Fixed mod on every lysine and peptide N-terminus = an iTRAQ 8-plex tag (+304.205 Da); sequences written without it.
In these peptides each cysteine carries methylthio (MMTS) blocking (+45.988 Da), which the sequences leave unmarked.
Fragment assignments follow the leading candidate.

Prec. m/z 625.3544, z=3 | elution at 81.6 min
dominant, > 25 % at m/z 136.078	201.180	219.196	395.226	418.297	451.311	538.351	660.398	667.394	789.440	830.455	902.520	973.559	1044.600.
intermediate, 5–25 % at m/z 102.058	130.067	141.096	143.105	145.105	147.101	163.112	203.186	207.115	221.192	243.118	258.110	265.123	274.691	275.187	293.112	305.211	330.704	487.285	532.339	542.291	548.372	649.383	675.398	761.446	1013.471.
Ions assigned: 538.351 y2 +SK, 667.394 y3 +E, 830.455 y4 +Y, 418.297 b1 +L, 532.339 b2 +N, 660.398 b3 +Q, 789.440 b4 +E, 902.520 b5 +I, 973.559 b6 +A, 1044.600 b7 +A, 649.383 y3-H2O, 761.446 a4, 258.110 internal QE, 293.112 internal YE, 305.211 intact tag
Assignment: LNQEIAAYESK
Certainty: 99%
Next best: none
Modified residues: only the fixed ones
Formula: C69[13C]14H136N20[15N]2O26
Calculated mass: 1873.0407 Da
Backbone bonds with an ion: 9 of 10
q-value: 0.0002
Observed mass: 1873.041 Da
Stretches of unproven order: S10-K11

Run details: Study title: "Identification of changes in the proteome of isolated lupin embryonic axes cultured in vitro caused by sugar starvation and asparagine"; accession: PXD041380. Species listed for the study: Lupinus albus and Lupinus mutabilis. Conditions of this sample: material: embryonic axes; time: 96 h in vitro culture; medium: Heller medium. Peptides were generated by digestion with trypsin. Analysis was carried out on Q Exactive.